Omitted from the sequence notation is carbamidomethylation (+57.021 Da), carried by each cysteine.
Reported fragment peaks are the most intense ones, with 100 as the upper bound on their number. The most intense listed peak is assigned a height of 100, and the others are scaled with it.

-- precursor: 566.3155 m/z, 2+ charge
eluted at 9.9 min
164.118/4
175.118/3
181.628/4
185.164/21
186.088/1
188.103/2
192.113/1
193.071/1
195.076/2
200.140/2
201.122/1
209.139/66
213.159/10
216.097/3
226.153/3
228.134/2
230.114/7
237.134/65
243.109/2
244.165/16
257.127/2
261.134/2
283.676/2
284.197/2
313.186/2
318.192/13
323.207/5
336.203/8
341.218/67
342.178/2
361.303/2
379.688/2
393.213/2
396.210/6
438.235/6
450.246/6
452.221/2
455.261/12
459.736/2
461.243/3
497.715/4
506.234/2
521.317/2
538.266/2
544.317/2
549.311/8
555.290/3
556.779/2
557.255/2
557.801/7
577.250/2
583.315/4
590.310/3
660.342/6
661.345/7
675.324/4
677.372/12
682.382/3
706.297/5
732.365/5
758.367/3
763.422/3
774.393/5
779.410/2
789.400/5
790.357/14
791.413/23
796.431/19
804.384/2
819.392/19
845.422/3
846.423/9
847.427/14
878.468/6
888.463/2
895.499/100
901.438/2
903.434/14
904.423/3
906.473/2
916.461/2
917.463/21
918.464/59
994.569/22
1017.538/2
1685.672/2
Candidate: HVVNVQNPPK
Estimated confidence: 0.99
PTMs: none
Chemical formula: C50H82N16O14
Theoretical neutral mass: 1130.6196 Da
Error: -2.8 ppm
Share of listed intensity explained: 63%
Cleavages seen: 8 of 9
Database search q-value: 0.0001
Taxon: Saccharomyces cerevisiae
Precursor neutral mass: 1130.616 Da
Order not fixed by the main ion series: P9-K10
Ion assignments:
mz,ion
200.140,VQ-CO internal
209.139,a2
226.153,y2-H2O
228.134,VQ internal
237.134,b2
243.109,QN internal
244.165,y2
313.186,VVN internal
318.192,b3-H2O
323.207,y3-H2O
336.203,b3
341.218,y3
342.178,NVQ internal
396.210,b7++
438.235,y4-NH3
450.246,b4
455.261,y4
521.317,a5
549.311,b5
557.801,parent-NH3++
583.315,y5
660.342,b6-NH3
677.372,b6
682.382,y6
763.422,a7
774.393,b7-NH3
779.410,y7-NH3
791.413,b7
796.431,y7
878.468,y8-NH3
888.463,b8
895.499,y8
994.569,y9

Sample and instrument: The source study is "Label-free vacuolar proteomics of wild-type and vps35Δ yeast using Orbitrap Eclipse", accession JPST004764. Derived from Saccharomyces cerevisiae. The sample: strain: BY4741; material: isolated vacuoles; genotype: vps35 deletion; time: stationary phase. Proteins were subjected to digestion with trypsin. Mass spectrometer Orbitrap Eclipse, fragmentation HCD.